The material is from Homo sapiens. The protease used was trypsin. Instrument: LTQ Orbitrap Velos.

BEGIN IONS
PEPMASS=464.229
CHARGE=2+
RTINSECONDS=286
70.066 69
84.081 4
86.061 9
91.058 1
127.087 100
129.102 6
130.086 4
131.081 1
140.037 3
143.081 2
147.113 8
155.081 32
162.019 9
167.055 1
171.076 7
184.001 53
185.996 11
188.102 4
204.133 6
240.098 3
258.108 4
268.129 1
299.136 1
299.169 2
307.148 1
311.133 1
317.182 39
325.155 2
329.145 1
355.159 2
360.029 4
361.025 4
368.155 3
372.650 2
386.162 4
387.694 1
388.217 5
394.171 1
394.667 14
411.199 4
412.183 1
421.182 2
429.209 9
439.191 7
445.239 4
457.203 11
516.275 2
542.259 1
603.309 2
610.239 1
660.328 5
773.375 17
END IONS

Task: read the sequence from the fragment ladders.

Precursor neutral mass is 926.443 Da (m/z 464.229, charge state 2+).

Reading from the C-terminal end, the y series starts at water plus a proton (19.018):
y1 147.113: +128.095 = K
y2 204.133: +57.020 = G
y3 317.182: +113.049 = P(+15.99)
y4 388.217: +71.035 = A
y5 445.239: +57.022 = G
y6 516.275: +71.036 = A
y7 603.309: +87.034 = S
y8 660.328: +57.019 = G
y9 773.375: +113.047 = P(+15.99)
The last y ion falls 154.08 short of MH+, which corresponds to a gap that could be G + P

b series, N-terminal end first, starting from the mass of a proton (1.007):
b2 155.081: +154.074 = a gap that could be G + P
b3 268.129: +113.048 = P(+15.99)
b4 325.155: +57.026 = G
b5 412.183: +87.028 = S

Putting the steps together: [154.074 Da]P(+15.99)GSAGAP(+15.99)GK. This is not a full sequence.

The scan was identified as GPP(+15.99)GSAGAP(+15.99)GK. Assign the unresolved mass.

154.074 = GP (calculated 154.074)
The whole peptide comes to 926.446 Da, against 926.443 measured.

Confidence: good
Annotated peaks: 147.113 [y1 +K], 204.133 [y2 +G], 317.182 [y3 +P(+15.99)], 388.217 [y4 +A], 445.239 [y5 +G], 516.275 [y6 +A], 603.309 [y7 +S], 660.328 [y8 +G], 773.375 [y9 +P(+15.99)], 155.081 [b2 +GP], 268.129 [b3 +P(+15.99)], 325.155 [b4 +G], 412.183 [b5 +S], 129.102 [y1-H2O], 130.086 [y1-NH3], 299.169 [y3-H2O], 394.171 [b5-H2O], 127.087 [a2], 143.081 [internal P(+15.99)G-CO], 171.076 [internal P(+15.99)G], 240.098 [internal P(+15.99)GS-H2O], 258.108 [internal P(+15.99)GS], 299.136 [internal GAP(+15.99)G], 329.145 [internal P(+15.99)GSA], 355.159 [internal PP(+15.99)GS], 457.203 [internal P(+15.99)GSAGA], 70.066 [immonium P], 84.081 [immonium K-NH3]